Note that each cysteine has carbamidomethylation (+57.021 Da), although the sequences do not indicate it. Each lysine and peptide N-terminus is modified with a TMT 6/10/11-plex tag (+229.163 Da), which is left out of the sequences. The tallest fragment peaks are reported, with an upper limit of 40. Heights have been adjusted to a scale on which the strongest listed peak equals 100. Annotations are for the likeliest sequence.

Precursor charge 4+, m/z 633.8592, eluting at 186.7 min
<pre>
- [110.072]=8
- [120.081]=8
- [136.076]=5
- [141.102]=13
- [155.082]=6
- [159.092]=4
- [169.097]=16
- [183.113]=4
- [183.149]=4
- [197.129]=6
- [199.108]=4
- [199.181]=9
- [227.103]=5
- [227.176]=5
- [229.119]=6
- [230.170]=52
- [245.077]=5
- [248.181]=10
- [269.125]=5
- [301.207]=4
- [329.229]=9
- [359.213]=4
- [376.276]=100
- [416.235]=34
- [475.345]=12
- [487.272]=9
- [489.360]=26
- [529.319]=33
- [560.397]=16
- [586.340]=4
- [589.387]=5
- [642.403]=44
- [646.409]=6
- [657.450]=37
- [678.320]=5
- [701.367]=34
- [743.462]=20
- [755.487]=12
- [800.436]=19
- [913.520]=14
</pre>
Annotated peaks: [(376.276, "y1 +K"), (475.345, "y2 +V"), (589.387, "y3 +N"), (646.409, "y4 +G"), (743.462, "y5 +P"), (301.207, "b1 +A"), (416.235, "b2 +D"), (529.319, "b3 +I"), (642.403, "b4 +L"), (755.487, "b5 +L"), (155.082, "int PG"), (199.108, "int PT"), (199.181, "int IL-CO"), (227.103, "int EP"), (227.176, "int IL"), (229.119, "int DI"), (245.077, "int DE"), (269.125, "int PGN"), (678.320, "int PTNHLD"), (110.072, "imm. H"), (230.170, "cleaved tag")]
Proposed peptides: {"ADILLLDEPTNHLDPGNVK": 0.99}
Modifications: only the fixed ones; Elemental formula: C107[13C]8H188N26[15N]2O35; Calculated monoisotopic mass: 2531.4001 Da; Explained intensity: 61%; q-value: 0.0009; Observed mass: 2531.408 Da

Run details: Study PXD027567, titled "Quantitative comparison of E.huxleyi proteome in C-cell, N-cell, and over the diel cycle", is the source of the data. Sample origin: Emiliania huxleyi. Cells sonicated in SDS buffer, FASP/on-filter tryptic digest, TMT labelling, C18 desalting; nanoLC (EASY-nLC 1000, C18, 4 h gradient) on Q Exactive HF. Digest: trypsin. These are HCD spectra acquired on Q Exactive HF.